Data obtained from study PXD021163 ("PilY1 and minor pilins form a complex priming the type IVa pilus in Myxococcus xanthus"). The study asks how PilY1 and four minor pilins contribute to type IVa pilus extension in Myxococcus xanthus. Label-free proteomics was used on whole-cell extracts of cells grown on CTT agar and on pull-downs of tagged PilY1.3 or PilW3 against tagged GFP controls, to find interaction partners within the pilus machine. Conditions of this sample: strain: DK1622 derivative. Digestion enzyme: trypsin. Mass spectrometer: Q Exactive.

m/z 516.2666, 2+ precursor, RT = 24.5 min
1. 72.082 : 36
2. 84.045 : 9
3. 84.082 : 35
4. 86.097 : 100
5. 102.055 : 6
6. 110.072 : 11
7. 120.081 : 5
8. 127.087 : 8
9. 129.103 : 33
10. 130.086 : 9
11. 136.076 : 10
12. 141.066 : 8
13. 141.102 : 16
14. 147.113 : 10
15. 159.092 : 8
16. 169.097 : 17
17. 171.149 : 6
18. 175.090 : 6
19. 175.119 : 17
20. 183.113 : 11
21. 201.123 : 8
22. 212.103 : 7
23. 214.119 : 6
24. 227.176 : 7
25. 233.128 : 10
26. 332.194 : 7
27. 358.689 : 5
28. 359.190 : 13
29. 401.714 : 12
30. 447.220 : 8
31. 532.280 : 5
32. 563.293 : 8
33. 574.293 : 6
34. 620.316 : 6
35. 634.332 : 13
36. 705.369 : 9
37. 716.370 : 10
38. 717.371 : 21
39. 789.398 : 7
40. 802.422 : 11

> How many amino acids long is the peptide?
11 residues long.

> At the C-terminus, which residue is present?
Arginine, R.

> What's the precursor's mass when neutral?
1030.519 Da. Working: subtract the proton mass 1.00728 from the m/z, then multiply by 2.

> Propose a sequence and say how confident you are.
GTAPAAGFSPR
Posterior probability: 0.99
Other candidates: none

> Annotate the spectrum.
immonium F: 120.081
b2-18: 141.066
y1: 175.119
b3-18: 212.103
y8^2: 401.714
y5: 563.293
y6: 634.332
y7: 705.369
y8: 802.422

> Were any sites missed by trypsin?
No missed sites.

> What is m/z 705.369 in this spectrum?
m/z 705.369 is assigned as y7, that is, the last 7 residues (AAGFSPR), charge 1+.